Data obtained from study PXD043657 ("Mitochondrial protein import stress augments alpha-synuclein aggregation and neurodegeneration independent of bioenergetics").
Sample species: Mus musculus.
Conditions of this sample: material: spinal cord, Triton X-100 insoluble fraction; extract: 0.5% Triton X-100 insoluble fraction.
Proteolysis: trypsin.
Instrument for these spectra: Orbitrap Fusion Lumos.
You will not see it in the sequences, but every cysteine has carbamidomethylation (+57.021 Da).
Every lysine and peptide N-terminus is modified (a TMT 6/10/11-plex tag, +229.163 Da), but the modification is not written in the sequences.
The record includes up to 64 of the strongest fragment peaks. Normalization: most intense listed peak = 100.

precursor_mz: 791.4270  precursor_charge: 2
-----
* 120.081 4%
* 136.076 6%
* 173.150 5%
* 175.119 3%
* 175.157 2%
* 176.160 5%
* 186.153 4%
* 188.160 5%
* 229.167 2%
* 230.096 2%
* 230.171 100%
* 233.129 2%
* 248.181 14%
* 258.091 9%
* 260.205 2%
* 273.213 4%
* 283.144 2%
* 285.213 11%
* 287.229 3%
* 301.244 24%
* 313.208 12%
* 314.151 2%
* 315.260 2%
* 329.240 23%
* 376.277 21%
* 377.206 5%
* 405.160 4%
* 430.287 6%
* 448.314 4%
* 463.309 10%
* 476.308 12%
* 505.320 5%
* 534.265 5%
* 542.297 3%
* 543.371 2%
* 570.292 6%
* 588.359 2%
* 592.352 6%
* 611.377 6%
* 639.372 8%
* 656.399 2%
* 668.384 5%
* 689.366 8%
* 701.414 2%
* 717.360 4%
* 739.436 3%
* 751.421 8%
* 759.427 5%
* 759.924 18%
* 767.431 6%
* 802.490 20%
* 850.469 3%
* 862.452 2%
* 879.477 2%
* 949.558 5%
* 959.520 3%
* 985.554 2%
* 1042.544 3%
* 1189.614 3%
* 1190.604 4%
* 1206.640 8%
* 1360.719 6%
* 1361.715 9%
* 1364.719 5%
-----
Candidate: VFYQM[+15.9949]YEK
How sure: confident, 99%
Modified residues: oxidation on M5 | Chemical formula: C69[13C]8H114N12[15N]2O19S | Calculated mass: 1580.8314 Da | Explained intensity: 51% | Protein match: Isoleucine--tRNA ligase, mitochondrial (Iars2, Q8BIJ6) | Observed mass: 1580.839 Da
Explained peaks:
-----
* 120.081 4% <F immonium>
* 136.076 6% <Y immonium>
* 173.150 5% <unassigned>
* 175.119 3% <unassigned>
* 175.157 2% <unassigned>
* 176.160 5% <unassigned>
* 186.153 4% <unassigned>
* 188.160 5% <unassigned>
* 229.167 2% <unassigned>
* 230.096 2% <unassigned>
* 230.171 100% <intact tag>
* 233.129 2% <unassigned>
* 248.181 14% <unassigned>
* 258.091 9% <unassigned>
* 260.205 2% <unassigned>
* 273.213 4% <unassigned>
* 283.144 2% <unassigned>
* 285.213 11% <unassigned>
* 287.229 3% <unassigned>
* 301.244 24% <a1>
* 313.208 12% <unassigned>
* 314.151 2% <unassigned>
* 315.260 2% <unassigned>
* 329.240 23% <b1>
* 376.277 21% <y1>
* 377.206 5% <unassigned>
* 405.160 4% <unassigned>
* 430.287 6% <unassigned>
* 448.314 4% <a2>
* 463.309 10% <unassigned>
* 476.308 12% <b2>
* 505.320 5% <y2>
* 534.265 5% <unassigned>
* 542.297 3% <unassigned>
* 543.371 2% <unassigned>
* 570.292 6% <unassigned>
* 588.359 2% <unassigned>
* 592.352 6% <unassigned>
* 611.377 6% <a3>
* 639.372 8% <b3>
* 656.399 2% <unassigned>
* 668.384 5% <y3>
* 689.366 8% <unassigned>
* 701.414 2% <unassigned>
* 717.360 4% <unassigned>
* 739.436 3% <a4>
* 751.421 8% <y4-CH4SO>
* 759.427 5% <prec-CH4SO^2>
* 759.924 18% <unassigned>
* 767.431 6% <b4>
* 802.490 20% <unassigned>
* 850.469 3% <b5-CH4SO>
* 862.452 2% <unassigned>
* 879.477 2% <y5-CH4SO>
* 949.558 5% <unassigned>
* 959.520 3% <unassigned>
* 985.554 2% <unassigned>
* 1042.544 3% <y6-CH4SO>
* 1189.614 3% <y7-CH4SO>
* 1190.604 4% <unassigned>
* 1206.640 8% <unassigned>
* 1360.719 6% <unassigned>
* 1361.715 9% <unassigned>
* 1364.719 5% <unassigned>
-----
Further peaks fit a co-eluting peptide: M[+15.9949]PCFPIESK, charge 2, m/z 791.93; its peaks: y2 463.31, y3 592.35, y5 802.49, y6 949.56, y8 1206.64